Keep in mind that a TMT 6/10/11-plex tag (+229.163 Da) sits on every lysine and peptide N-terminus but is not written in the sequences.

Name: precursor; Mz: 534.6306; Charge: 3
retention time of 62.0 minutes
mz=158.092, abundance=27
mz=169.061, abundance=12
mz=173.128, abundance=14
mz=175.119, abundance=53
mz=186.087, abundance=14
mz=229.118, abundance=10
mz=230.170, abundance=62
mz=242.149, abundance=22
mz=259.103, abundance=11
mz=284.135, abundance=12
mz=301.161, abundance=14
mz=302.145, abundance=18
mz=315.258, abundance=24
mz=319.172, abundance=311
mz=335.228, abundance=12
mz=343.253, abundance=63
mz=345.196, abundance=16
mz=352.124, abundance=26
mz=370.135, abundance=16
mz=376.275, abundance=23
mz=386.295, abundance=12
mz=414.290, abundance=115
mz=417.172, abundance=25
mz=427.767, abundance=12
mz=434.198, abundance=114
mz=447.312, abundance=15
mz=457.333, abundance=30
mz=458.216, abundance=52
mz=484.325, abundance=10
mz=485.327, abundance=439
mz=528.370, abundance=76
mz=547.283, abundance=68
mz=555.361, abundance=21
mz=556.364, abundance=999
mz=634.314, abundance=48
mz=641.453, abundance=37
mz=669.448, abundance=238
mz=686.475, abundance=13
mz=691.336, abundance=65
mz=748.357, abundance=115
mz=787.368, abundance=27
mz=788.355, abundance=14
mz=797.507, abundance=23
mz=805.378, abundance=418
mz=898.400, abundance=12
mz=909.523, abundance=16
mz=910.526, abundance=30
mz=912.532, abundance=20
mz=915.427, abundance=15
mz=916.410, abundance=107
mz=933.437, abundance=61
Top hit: LAAALQGGGSLDGSR
Estimated confidence: 99%
Elemental formula: C64[13C]4H117N20[15N]O23; Source protein: GH01093p (sals, Q58CJ5); Protein positions: 666-680; Precursor neutral mass: 1600.870 Da; Stretches of unproven order: G13-S14
Fragment matches:
y1-NH3 158.092
y1 175.119
internal-QG 186.087
internal-LD 229.118
whole tag 230.170
internal-LQ 242.149
internal-GGGS 259.103
y3-H2O 301.161
y3-NH3 302.145
a1 315.258
y3 319.172
b1 343.253
a2 386.295
b2 414.290
y4-NH3 417.172
y4 434.198
a3 457.333
y10-H2O++ 458.216
b3 485.327
a4 528.370
y5 547.283
b4 556.364
y6 634.314
a5 641.453
b5 669.448
y7 691.336
y8 748.357
y9-H2O 787.368
y9-NH3 788.355
b6 797.507
y9 805.378
y10-H2O 915.427
y10-NH3 916.410
y10 933.437

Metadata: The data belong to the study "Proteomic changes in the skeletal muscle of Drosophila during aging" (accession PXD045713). Organism: Drosophila melanogaster. Experimental condition: run type: fraction series; strain: w1118; material: thorax (skeletal muscle), male; mixed conditions: age 1 week and 8 weeks; fraction: 3. Digest: trypsin. Fragment spectra were generated by HCD and measured on Orbitrap Fusion.